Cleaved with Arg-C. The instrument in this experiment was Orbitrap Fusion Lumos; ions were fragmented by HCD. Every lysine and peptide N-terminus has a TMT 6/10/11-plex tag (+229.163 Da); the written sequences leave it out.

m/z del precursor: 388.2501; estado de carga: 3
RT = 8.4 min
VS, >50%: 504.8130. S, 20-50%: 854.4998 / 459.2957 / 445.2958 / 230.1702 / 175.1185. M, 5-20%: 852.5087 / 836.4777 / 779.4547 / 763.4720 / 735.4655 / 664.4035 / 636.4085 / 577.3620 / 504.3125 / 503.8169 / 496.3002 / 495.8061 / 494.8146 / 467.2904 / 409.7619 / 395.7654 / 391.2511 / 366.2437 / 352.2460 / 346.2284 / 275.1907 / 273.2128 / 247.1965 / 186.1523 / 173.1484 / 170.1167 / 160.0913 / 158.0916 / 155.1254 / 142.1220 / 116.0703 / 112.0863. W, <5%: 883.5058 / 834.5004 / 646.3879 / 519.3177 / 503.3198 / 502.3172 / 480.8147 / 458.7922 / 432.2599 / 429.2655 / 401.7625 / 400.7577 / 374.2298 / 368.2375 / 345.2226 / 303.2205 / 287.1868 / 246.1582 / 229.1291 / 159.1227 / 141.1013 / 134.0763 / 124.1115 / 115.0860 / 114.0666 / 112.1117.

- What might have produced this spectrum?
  {"GSKSVAR": "99%"}

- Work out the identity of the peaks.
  {"230.1702": "intact tag", "175.1185": "y1", "459.2957": "b5++", "409.7619": "b4++", "494.8146": "b6++", "366.2437": "b3++", "158.0916": "y1-NH3", "112.0863": "imm. R-NH3", "346.2284": "a2", "229.1291": "y2-NH3", "374.2298": "b2", "246.1582": "y2", "432.2599": "y4", "345.2226": "y3", "400.7577": "b4-H2O++", "287.1868": "b1"}

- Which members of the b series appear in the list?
  b1, b2, b3, b4, b5 and b6.

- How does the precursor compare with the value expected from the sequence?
  Calculated m/z: 388.2485; error: +4.2 ppm.

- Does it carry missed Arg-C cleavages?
  Zero.